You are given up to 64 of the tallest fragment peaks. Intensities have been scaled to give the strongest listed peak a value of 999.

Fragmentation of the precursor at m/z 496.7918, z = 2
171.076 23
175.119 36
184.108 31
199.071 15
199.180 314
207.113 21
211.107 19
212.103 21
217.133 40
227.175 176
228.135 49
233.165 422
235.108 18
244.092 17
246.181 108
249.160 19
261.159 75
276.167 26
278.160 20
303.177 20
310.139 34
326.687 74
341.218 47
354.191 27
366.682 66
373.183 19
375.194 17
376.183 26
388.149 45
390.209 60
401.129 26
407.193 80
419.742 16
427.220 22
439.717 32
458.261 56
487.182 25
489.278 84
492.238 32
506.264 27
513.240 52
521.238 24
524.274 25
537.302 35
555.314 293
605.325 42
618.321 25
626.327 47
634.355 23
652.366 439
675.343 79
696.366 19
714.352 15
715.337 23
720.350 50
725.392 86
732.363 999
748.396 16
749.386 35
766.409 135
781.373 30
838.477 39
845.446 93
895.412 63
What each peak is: y2 (246.181); y4 (458.261); y5 (555.314); y5^2 (278.160); y6 (652.366); y6^2 (326.687); y7 (766.409); b2 (227.175); b3 (341.218); y5-18 (537.302); y6-18 (634.355); y7-18 (748.396); y7-17 (749.386); y7-17^2 (375.194); a2 (199.180); int. PPD (310.139); int. PPPD (407.193); int. PPPDV (506.264)
Putative peptide: LLNPPPDVK (very high, 99%)
Elemental formula: C46H77N11O13
Theoretical neutral mass: 991.5702 Da
Precursor error: -1.2 ppm
Share of listed intensity explained: 39%
Bond coverage: 5 of 8
From protein: Uncharacterized protein aq_1277 (aq_1277, O67313)
Taxon: Aquifex aeolicus
Neutral mass: 991.569 Da
Looks chimeric with: FLGGEVSGAR, 2+, precursor 496.76. Ions: y1 (175.119); b2 (261.159); y3 (303.177); y4 (390.209); y5 (489.278); y6 (618.321); y7 (675.343); y8 (732.363); y9 (845.446)

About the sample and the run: The specimen is from Aquifex aeolicus. The sample: strain: VF5; material: cells; medium: SME mineral medium with thiosulfate under H2/CO2; time: late exponential phase; extract: total protein extract (5% SDS), S-Trap digestion. Protein cleavage by trypsin. The measurements used Q Exactive as the mass spectrometer and HCD for fragmentation.